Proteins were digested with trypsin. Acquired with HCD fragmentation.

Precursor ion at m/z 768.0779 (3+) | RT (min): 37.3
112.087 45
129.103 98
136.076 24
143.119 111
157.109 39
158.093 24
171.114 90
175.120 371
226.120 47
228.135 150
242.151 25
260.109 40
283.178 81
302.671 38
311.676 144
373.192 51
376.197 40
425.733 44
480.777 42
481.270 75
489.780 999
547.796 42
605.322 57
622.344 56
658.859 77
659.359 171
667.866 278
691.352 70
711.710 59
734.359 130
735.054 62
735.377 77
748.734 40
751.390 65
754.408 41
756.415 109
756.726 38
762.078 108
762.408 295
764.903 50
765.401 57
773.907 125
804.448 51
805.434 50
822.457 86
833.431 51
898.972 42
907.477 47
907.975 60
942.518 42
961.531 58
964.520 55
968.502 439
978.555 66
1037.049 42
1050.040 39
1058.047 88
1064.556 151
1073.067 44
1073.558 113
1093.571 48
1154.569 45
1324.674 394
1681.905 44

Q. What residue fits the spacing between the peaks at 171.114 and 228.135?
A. The difference is 57.021, which corresponds to glycine (G), residue mass 57.021.

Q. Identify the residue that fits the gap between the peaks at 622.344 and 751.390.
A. Observed 129.046, residue mass 129.043, matched to glutamate (E).

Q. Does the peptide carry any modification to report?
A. Modifications to report: none.

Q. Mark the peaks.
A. 175.120 = y1, 622.344 = y4, 311.676 = y4 2+, 751.390 = y5, 376.197 = y5 2+, 425.733 = y6 2+, 978.555 = y7, 489.780 = y7 2+, 1093.571 = y8, 667.866 = y10 2+, 773.907 = y12 2+, 735.054 = y18 3+, 171.114 = b2, 228.135 = b3, 756.415 = b7, 968.502 = b9, 605.322 = b11 2+, 1324.674 = b12, 1064.556 = b18 2+, 157.109 = y1-H2O, 158.093 = y1-NH3, 734.359 = y5-NH3, 833.431 = y6-NH3, 961.531 = y7-NH3, 480.777 = y7-H2O 2+, 481.270 = y7-NH3 2+, 658.859 = y10-H2O 2+, 659.359 = y10-NH3 2+, 764.903 = y12-H2O 2+, 907.477 = y14-NH3 2+, 1058.047 = y17-NH3 2+, 143.119 = a2, 762.078 = p-H2O 3+, 762.408 = p-NH3 3+, 242.151 = LQ internal, 260.109 = AGM internal, 373.192 = MLQ internal, 112.087 = immonium R-NH3, 136.076 = immonium Y, 765.401 = y12-H2O 2+ iso1, 907.975 = y14-NH3 2+ iso1

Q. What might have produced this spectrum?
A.
* VAGMLQRPDQLDKVEQYRR: 99%